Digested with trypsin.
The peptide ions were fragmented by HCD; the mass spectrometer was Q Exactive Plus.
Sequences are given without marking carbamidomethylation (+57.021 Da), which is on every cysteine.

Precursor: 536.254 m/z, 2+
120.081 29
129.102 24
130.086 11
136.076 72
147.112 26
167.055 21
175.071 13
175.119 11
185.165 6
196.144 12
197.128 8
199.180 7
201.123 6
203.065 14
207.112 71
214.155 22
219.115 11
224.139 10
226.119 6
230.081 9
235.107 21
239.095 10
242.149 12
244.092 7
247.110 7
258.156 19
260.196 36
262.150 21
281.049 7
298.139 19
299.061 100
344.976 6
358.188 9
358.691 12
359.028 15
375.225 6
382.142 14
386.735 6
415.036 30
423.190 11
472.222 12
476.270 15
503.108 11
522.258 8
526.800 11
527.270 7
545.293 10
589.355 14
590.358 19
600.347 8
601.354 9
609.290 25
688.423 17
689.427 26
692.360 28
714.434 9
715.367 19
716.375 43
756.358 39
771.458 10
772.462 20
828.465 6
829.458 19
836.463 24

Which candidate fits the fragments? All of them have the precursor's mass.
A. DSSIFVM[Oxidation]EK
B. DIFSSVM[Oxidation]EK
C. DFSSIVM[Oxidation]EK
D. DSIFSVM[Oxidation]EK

Answer: D

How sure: 0.99
Peaks accounted for:
120.08: imm. F
129.10: y1-H2O
130.09: y1-NH3
147.11: y1
175.07: a2
203.07: b2
298.14: b3-H2O
423.19: y3
522.26: y4
545.29: y5-CH4SO
609.29: y5
692.36: y6-CH4SO
756.36: y6